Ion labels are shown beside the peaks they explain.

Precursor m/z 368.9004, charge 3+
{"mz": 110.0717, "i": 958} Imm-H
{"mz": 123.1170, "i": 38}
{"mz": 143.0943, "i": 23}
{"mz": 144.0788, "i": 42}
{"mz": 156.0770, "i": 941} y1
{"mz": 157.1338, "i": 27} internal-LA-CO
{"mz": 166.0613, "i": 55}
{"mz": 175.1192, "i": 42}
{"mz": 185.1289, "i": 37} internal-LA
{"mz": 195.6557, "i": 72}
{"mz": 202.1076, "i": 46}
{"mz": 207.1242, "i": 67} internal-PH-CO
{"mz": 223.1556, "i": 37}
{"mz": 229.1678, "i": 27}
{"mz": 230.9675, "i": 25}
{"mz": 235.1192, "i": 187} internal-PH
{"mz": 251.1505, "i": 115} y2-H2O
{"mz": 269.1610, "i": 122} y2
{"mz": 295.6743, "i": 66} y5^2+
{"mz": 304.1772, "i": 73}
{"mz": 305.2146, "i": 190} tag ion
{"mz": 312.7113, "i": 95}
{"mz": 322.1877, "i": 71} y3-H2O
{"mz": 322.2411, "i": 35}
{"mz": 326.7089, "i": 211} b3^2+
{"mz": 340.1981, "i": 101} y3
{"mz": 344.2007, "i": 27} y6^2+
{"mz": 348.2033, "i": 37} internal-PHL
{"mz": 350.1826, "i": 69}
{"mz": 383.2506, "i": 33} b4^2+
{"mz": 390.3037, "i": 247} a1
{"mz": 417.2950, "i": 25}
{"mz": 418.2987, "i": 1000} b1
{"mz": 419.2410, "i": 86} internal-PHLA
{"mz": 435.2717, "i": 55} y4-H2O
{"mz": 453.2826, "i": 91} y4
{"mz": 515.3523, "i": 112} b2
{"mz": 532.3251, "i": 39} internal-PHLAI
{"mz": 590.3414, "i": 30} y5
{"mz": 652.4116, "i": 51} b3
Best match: (tmtpro)-IPHLAIH (leaning) or (tmtpro)-LPHLALH (doubtful)

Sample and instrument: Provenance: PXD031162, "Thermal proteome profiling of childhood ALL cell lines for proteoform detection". The sample was taken from Homo sapiens. Recorded for this sample: material: cells; health: childhood B cell precursor acute lymphoblastic leukemia; extract: soluble protein after heat treatment; fraction: 55. The protein sample was treated with trypsin for digestion. Instrument = Q Exactive HF; fragmentation = HCD.